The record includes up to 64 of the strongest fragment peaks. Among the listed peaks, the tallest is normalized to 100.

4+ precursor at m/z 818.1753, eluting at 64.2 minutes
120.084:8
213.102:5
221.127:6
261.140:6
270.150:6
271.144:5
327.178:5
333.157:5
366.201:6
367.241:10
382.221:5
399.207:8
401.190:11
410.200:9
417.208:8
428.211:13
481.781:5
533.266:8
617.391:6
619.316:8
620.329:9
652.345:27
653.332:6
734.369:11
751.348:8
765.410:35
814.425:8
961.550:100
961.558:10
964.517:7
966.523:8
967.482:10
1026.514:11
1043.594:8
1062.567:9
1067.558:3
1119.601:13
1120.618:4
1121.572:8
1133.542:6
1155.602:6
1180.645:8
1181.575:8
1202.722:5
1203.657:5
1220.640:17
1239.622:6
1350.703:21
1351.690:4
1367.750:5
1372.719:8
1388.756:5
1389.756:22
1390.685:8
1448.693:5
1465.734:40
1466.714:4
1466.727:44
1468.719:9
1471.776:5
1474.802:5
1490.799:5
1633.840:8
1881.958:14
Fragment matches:
* 213.102 = y3²⁺
* 652.345 = y6
* 765.410 = y7
* 961.550 = y9
* 1062.567 = y10
* 1119.601 = y11
* 1220.640 = y12
* 1388.756 = y14
* 367.241 = b3
* 617.391 = b5
* 966.523 = b8
* 1180.645 = b10
* 619.316 = b11²⁺
* 1350.703 = b12
* 1465.734 = b13
* 1633.840 = b15
* 1881.958 = b17
* 1466.727 = b29²⁺
* 261.140 = y4-NH3²⁺
* 1203.657 = y12-NH3
* 1471.776 = y15-H2O
* 1448.693 = b13-NH3
* 1067.558 = b20-NH3²⁺
* 417.208 = internal PAFT
* 428.211 = internal PATGT
* 1120.618 = y11 isotope
* 1351.690 = b12 isotope
* 1466.714 = b13 isotope
Assignment: RPIHLSFDVDGLDPAFTPATGTPVLGGLSYR
Reliability: almost certain, 99%
Close rivals: none found
Modified residues: none; Molecular formula: C149H229N39O44; Calculated monoisotopic mass: 3268.6881 Da; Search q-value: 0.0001; Neutral mass: 3268.672 Da

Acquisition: Enzymatic digestion was performed using trypsin.